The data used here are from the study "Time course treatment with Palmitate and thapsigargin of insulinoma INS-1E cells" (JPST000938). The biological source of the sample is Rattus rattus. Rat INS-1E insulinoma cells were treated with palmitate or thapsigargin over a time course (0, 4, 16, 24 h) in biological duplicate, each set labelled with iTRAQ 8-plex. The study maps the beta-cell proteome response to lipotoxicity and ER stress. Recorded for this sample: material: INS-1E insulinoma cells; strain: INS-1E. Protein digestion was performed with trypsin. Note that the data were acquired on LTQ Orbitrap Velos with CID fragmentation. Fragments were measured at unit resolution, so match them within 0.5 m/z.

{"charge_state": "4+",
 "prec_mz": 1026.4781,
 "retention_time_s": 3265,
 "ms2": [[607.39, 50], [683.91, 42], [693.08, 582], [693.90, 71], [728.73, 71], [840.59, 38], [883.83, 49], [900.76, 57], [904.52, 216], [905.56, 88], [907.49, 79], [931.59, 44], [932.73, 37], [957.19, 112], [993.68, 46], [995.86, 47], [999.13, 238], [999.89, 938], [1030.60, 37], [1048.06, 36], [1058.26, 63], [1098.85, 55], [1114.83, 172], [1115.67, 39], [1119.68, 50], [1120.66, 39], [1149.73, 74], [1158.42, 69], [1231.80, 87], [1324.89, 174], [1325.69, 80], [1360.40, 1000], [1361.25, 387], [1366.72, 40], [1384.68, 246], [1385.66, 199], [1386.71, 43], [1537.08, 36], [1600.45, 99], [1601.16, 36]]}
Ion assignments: 607.39 -> y(5), 904.52 -> y(8) +PSL, 1119.68 -> y(10) +SQ, 1384.68 -> y(13) +PPA, 693.08 -> y(13)^2, 728.73 -> y(14)^2 +A, 900.76 -> b(14)^2, 957.19 -> b(15)^2 +L, 1058.26 -> b(17)^2 +SD, 1114.83 -> b(18)^2 +L, 1158.42 -> b(19)^2 +S, 1231.80 -> b(20)^2 +F, 1324.89 -> b(22)^2 +GE, 1360.40 -> b(23)^2 +A, 1600.45 -> b(28)^2, 1366.72 -> y(13)-H2O, 1030.60 -> a(7), 905.56 -> y(8) isotope, 1120.66 -> y(10) isotope, 1385.66 -> y(13) isotope
Proposed peptide: [iTRAQ8plex]-DAGSYLM[Oxidation]M[Oxidation]EHVTGALSDLSFGEAPPASQPSLSSEER
Probability: 90%
Modifications: an iTRAQ 8-plex tag on the N-terminus, oxidation on M7 and oxidation on M8 | Molecular formula: C167[13C]7H272N45[15N]O64S2 | Monoisotopic mass: 4101.9090 Da | Error: -6.3 ppm | Share of listed intensity explained: 59% | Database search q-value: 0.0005 | Protein: Glycogenin-1 (Gyg1, O08730) | Location: 269-304 | Measured neutral mass: 4101.883 Da | Residues the ladder does not order: D1-A14, S16-D17, G21-E22, P24-A26, S27-Q28, P29-L31, S32-R36